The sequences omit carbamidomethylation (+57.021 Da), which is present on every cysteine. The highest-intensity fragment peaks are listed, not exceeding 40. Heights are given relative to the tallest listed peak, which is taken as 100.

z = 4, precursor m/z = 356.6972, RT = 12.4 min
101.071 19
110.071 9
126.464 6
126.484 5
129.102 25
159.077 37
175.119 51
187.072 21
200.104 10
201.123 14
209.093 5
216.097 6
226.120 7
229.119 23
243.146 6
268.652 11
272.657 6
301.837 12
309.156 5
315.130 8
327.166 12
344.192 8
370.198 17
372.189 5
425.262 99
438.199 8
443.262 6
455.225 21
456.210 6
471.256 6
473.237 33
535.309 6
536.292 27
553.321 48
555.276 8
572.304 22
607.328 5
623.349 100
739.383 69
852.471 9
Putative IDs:
- TNKEVIDAQLHR (prob. 0.99)
Modified residues: none; Formula: C60H102N20O20; Calculated monoisotopic mass: 1422.7579 Da; Precursor mass error: +1.2 ppm; Explained intensity: 77%; Cleavages seen: 8 of 11; Precursor neutral mass: 1422.760 Da
Assignments: Imm-Q = 101.07, Imm-H = 110.07, int(DA-CO) = 159.08, y1+ = 175.12, int(DA) = 187.07, int(AQ) = 200.10, int(EV-CO) = 201.12, b2+ = 216.10, int(EV) = 229.12, int(NK) = 243.15, y4-NH3++ = 268.65, int(DAQ) = 315.13, b3-NH3+ = 327.17, b3+ = 344.19, y6++ = 370.20, int(NKE) = 372.19, y3+ = 425.26, b4-H2O+ = 455.23, b4-NH3+ = 456.21, int(NKEV) = 471.26, b4+ = 473.24, y4-H2O+ = 535.31, y4-NH3+ = 536.29, y4+ = 553.32, b5-NH3+ = 555.28, b5+ = 572.30, y5-NH3+ = 607.33, y6+ = 739.38, y7+ = 852.47

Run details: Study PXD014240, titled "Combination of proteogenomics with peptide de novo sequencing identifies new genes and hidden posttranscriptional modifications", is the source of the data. The sample under study is from Sordaria macrospora. Sample details: strain: R19027 (wild type); genotype: wild type; genome: PRJNA391581; material: mycelium; time: 7 days; medium: BMM liquid medium; method: trypsin digestion, pH 8. Digestion was done with trypsin.